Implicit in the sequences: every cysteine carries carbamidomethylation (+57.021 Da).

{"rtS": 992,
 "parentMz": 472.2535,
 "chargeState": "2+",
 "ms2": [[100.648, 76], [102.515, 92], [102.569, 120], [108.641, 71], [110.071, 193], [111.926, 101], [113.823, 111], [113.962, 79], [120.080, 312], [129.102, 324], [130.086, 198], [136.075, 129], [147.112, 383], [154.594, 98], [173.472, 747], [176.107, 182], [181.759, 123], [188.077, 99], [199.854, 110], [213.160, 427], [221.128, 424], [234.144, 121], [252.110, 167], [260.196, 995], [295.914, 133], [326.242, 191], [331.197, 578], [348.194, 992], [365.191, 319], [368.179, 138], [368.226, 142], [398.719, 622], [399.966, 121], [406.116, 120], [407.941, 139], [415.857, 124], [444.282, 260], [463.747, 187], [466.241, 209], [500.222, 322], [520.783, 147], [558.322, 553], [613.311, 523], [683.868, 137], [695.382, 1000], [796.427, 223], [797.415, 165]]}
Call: FTHNLPSK
Confidence: 99%
Lower-ranked matches: n/a
Modified residues: none
Molecular formula: C43H66N12O12
Precursor error: +0.1 ppm
Matched intensity: 59%
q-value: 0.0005
Precursor neutral mass: 942.492 Da
Order taken from the database: none
Interpreted peaks: {"imm(H)": 110.071, "imm(F)": 120.080, "y1-H2O": 129.102, "y1-NH3": 130.086, "y1": 147.112, "a2": 221.128, "y2": 234.144, "int HN": 252.110, "y3": 331.197, "y6^2": 348.194, "int HNL": 365.191, "y7^2": 398.719, "y4": 444.282, "int THNL": 466.241, "b4": 500.222, "y5": 558.322, "b5": 613.311, "y6": 695.382, "y7": 796.427}

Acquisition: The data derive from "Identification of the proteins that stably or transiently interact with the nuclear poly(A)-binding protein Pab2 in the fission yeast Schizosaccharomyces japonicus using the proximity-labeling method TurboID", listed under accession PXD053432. The sample was prepared from Schizosaccharomyces japonicus. enzyme=trypsin. The instrument was Orbitrap Fusion, and the fragmentation method was HCD.